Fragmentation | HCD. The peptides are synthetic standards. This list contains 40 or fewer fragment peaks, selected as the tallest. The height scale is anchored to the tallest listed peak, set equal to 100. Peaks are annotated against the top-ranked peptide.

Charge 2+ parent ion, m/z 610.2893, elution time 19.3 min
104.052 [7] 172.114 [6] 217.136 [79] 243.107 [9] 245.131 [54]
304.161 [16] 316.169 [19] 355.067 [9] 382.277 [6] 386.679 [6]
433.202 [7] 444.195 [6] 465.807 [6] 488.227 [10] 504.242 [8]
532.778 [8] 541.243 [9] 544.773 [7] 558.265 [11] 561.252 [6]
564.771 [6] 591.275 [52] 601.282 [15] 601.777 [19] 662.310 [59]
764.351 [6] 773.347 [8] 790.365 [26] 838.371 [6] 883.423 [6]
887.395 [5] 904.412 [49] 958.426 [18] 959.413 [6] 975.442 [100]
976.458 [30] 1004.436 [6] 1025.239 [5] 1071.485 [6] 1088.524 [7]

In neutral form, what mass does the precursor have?
Take the m/z, subtract 1.00728, multiply what remains by 2, and you get 1218.564 Da.

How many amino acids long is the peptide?
The peptide has 11 residues.

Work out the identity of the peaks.
* 304.16 = y2
* 433.20 = y3
* 504.24 = y4
* 591.28 = y5
* 662.31 = y6
* 790.37 = y7
* 904.41 = y8
* 975.44 = y9
* 488.23 = y9(2+)
* 1088.52 = y10
* 544.77 = y10(2+)
* 245.13 = b2
* 316.17 = b3
* 558.27 = b5
* 773.35 = y7-NH3
* 386.68 = y7-H2O(2+)
* 887.40 = y8-NH3
* 444.20 = y8-NH3(2+)
* 958.43 = y9-NH3
* 541.24 = b5-NH3
* 217.14 = a2
* 601.28 = precursor-H2O(2+)
* 601.78 = precursor-NH3(2+)
* 243.11 = NQ internal
* 104.05 = Imm-M

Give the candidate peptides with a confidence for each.
MLANQASAEER
P(correct): 99%
Other contenders: -

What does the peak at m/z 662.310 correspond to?
m/z 662.310, ion y6, the last 6 residues (ASAEER), charge 1+.

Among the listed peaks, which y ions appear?
y2, y3, y4, y5, y6, y7, y8, y9 and y10.